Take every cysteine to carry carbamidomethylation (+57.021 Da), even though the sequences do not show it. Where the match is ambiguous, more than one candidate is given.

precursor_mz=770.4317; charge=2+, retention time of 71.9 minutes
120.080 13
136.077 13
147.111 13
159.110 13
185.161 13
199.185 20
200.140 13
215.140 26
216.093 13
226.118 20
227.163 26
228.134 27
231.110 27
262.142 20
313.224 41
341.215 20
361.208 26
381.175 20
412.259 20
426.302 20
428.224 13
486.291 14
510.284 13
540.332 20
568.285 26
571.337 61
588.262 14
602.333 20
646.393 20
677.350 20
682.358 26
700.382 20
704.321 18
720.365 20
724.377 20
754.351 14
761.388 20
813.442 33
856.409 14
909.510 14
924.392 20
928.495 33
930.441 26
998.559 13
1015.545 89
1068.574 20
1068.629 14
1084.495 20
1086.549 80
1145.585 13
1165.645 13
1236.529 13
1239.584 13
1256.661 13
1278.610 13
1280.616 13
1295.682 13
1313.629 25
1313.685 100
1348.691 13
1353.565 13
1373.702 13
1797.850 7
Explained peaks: 147.111: y1 +K; 262.142: y2 +D; 361.208: y3 +V; 571.337: y5 +PI; 700.382: y6 +E; 928.495: y8 +DL; 1015.545: y9 +S; 1086.549: y10 +A; 1256.661: y12 +GL; 1313.685: y13 +G; 341.215: b4; 1295.682: y13-H2O; 313.224: a4; 228.134: int(IGG)
Possible identities: {"IIGGLASDLEPIVDK": "99%"}
Mods: none; Elemental formula: C69H118N16O23; Calculated mass: 1538.8556 Da; Precursor error: -4.4 ppm; Matched intensity: 39%; Protein: Uncharacterized LOC109058446 (apoa2, A0A8C2GIT7); Location: 107-121; Observed mass: 1538.849 Da; Order not fixed by the main ion series: D8-L9, P11-I12

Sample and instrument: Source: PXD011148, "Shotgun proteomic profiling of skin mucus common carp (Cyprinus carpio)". The sample analysed here came from Cyprinus carpio. Recorded for this sample: material: skin mucus; treatment: Ichthyophthirius multifiliis exposure by cohabitation; time: 1 day post-exposure; group: exposed 1 day. Digestion of the proteins employed trypsin. Recorded on TripleTOF 5600.